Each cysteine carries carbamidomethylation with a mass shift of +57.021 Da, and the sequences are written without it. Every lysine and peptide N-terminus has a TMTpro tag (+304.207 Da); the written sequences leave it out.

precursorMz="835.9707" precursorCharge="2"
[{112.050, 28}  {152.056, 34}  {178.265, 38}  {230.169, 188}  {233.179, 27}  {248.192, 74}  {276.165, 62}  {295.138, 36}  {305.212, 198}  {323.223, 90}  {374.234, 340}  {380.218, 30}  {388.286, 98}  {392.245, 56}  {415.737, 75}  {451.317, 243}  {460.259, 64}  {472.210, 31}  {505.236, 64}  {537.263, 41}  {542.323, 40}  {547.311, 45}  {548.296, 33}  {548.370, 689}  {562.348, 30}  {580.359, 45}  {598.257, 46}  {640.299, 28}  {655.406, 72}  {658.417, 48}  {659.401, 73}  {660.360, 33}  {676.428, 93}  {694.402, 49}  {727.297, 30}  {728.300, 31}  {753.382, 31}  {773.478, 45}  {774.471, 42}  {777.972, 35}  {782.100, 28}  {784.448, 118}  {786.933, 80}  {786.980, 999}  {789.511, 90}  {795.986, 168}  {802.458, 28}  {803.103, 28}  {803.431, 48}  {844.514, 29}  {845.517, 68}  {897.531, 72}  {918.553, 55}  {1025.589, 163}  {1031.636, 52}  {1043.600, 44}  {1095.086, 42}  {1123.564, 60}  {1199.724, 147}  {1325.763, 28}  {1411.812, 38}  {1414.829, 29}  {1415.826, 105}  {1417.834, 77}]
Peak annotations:
* 451.317 = y1
* 548.370 = y2
* 676.428 = y3
* 789.511 = y4
* 918.553 = y5
* 1031.636 = y6
* 1199.724 = y8
* 472.210 = b1
* 640.299 = b3
* 753.382 = b4
* 1123.564 = b7
* 658.417 = y3-H2O
* 659.401 = y3-NH3
* 542.323 = b3-H3PO4
* 655.406 = b4-H3PO4
* 784.448 = b5-H3PO4
* 897.531 = b6-H3PO4
* 1025.589 = b7-H3PO4
* 786.980 = precursor-H3PO4^2
* 305.212 = cleaved tag
Peptide call: S[Phospho]PALEIQPK, 0.99
Modified residues: phosphorylation on S1
Chemical formula: C60[13C]14H126N13[15N]4O23P
Calculated mass: 1669.9301 Da
Bond coverage: 7 of 8
Neutral mass: 1669.927 Da
Residues whose order the peaks leave open: P2-A3

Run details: Digestion: trypsin. Precursor fragmentation: HCD.